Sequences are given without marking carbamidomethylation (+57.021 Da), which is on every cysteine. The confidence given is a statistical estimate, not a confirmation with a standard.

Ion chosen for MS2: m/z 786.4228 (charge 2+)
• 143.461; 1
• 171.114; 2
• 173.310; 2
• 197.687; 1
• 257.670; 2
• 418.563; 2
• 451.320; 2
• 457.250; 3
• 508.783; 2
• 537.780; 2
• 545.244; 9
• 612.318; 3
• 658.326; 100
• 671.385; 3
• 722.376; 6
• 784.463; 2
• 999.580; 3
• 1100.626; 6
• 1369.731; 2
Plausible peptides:
#1 TTPTATNTILTPNAR [90%]
Modified residues: none | Chemical formula: C66H114N20O24 | Calculated mass: 1570.8315 Da | Error: -0.3 ppm | Explained intensity: 10% | Cleavages seen: 5 of 14 | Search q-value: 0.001 | Observed mass: 1570.831 Da | Residues whose order the peaks leave open: P3-A5, T6-T8, L10-T11, P12-R15
Matched peaks:
* 457.250 = y4
* 671.385 = y6
* 784.463 = y7
* 1100.626 = y10
* 1369.731 = y13

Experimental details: The study's record names Spodoptera frugiperda and Trichoplusia ni. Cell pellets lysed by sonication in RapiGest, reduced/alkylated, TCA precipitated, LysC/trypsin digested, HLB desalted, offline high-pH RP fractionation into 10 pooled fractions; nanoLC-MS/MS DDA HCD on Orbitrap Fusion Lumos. The sample: strain: High Five; material: cells; extract: tryptic peptides, high pH reversed-phase prefractionated; method: MaxQuant Andromeda peak list, HCD FTMS. Proteins were subjected to digestion with trypsin. Note that fragments of known charge are reported as if singly charged.